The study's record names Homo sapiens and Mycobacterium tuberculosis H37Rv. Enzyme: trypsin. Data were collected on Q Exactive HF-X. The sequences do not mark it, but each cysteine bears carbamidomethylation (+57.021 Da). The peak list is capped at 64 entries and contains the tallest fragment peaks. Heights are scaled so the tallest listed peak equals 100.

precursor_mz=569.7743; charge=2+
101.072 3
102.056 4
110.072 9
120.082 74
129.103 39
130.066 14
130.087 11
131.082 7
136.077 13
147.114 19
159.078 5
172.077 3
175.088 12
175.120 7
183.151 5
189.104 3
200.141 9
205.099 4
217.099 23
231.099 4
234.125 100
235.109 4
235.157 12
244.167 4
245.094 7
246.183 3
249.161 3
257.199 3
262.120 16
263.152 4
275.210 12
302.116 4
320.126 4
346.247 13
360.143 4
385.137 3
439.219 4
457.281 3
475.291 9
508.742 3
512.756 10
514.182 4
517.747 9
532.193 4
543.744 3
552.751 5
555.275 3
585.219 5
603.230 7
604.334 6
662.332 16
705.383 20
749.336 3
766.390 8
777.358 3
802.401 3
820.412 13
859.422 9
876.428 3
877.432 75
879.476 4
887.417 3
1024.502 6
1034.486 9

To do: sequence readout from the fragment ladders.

Given a precursor m/z of 569.7743 and a charge of 2+, the neutral mass equals 1137.534 Da.

y series from the C-terminal end, starting value H2O + H+ (19.018):
y1 147.114: +128.096 = K
y2 275.210: +128.096 = K
y3 346.247: +71.037 = A
y4 475.291: +129.044 = E
y5 604.334: +129.043 = E
y6 705.383: +101.049 = T
y7 820.412: +115.029 = D
y8 877.432: +57.020 = G
y9 1024.502: +147.070 = F
What is left from the last y ion to MH+: 114.04 = N

Sequence matched: NFGDTEEAKK (theoretical mass 1137.530 Da).

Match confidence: high
Peak assignments:
102.056	E immonium
120.082	F immonium
129.103	y1-18
130.087	y1-17
147.114	y1
200.141	int AK
205.099	int FG
231.099	int TE
234.125	a2
245.094	b2-17
257.199	y2-18
262.120	b2
275.210	y2
302.116	b3-17
320.126	int FGD
346.247	y3
360.143	int TEE
439.219	y8(2+)
457.281	y4-18
475.291	y4
512.756	y9(2+)
604.334	y5
705.383	y6
802.401	y7-18
820.412	y7
859.422	y8-18
877.432	y8
1024.502	y9